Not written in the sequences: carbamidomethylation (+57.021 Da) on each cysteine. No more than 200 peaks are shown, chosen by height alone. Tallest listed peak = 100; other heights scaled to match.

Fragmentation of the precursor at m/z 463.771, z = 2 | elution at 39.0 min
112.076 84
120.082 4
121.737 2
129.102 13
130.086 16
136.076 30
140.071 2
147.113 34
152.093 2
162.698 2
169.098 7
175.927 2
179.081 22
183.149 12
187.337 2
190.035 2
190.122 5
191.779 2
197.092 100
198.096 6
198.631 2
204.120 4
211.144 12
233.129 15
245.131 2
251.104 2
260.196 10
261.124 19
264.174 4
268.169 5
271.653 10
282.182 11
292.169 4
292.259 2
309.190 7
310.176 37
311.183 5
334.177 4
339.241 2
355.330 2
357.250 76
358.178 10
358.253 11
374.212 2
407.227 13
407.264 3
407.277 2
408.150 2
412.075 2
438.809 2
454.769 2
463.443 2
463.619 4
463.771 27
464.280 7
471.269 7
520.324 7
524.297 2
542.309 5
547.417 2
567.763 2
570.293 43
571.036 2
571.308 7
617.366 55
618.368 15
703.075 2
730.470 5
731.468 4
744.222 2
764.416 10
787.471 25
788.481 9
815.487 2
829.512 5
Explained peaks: 147.113 -> y1 +K, 260.196 -> y2 +I, 357.250 -> y3 +P, 617.366 -> y5 +PY, 309.190 -> y5 2+, 787.471 -> y7 +GI, 140.071 -> b1 +(+42.01)-P, 197.092 -> b2 +G, 310.176 -> b3 +I, 407.227 -> b4 +P, 570.293 -> b5 +Y, 129.102 -> y1-H2O, 130.086 -> y1-NH3, 339.241 -> y3-H2O, 179.081 -> b2-H2O, 292.169 -> b3-H2O, 112.076 -> a1, 169.098 -> a2, 282.182 -> a3, 454.769 -> parent-H2O 2+, 463.771 -> parent 2+, 183.149 -> internal-IP-CO, 211.144 -> internal-IP, 233.129 -> internal-PY-CO, 261.124 -> internal-PY, 358.178 -> internal-PYP, 136.076 -> immonium Y, 198.096 -> b2 13C, 358.253 -> y3 13C, 618.368 -> y5 13C, 788.481 -> y7 13C
Putative peptide: (+42.01)-PGIPYPIK (prob. 99%)
Molecular formula: C46H71N9O11; Monoisotopic mass: 925.5273 Da; Matched intensity: 82%; Backbone bonds with an ion: 7 of 7; From protein: Complement C5 (C5, P01031); Location: 365-372

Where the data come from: This one is from Homo sapiens. Enzyme used for proteolysis: trypsin. Ion dissociation was performed by HCD.